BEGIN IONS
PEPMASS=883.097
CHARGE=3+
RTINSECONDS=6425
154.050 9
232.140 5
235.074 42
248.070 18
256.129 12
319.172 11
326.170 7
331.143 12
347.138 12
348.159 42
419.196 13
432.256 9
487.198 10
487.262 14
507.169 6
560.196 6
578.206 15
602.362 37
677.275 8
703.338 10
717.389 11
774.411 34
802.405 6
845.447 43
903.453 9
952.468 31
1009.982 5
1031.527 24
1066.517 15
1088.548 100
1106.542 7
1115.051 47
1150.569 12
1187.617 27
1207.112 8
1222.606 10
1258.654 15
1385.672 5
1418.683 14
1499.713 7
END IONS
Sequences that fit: {"SM[Oxidation]LAPLDPLGHNYGVYTVTDQSPR": "99%"}
Formula: C116H179N31O38S
Intensity explained: 40%
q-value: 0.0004
Taxon: Homo sapiens
Observed mass: 2646.269 Da
Assigned peaks: 487.262 [y4+], 703.338 [y6+], 802.405 [y7+], 903.453 [y8+], 1066.517 [y9+], 1222.606 [y11+], 1385.672 [y12+], 1499.713 [y13+], 952.468 [y17++], 1009.982 [y18++], 1115.051 [y20++], 1150.569 [y21++], 1207.112 [y22++], 235.074 [b2+], 348.159 [b3+], 419.196 [b4+], 1106.542 [y20-NH3++], 326.170 [int. PLD]

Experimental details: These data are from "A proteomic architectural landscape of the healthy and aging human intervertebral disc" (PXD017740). The sample was prepared from Homo sapiens. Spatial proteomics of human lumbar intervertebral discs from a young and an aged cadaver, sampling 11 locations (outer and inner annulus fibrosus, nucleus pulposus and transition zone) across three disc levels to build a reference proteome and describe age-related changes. The digestion used trypsin. The mass spectrometer used was Orbitrap Fusion Lumos, with HCD as the fragmentation method.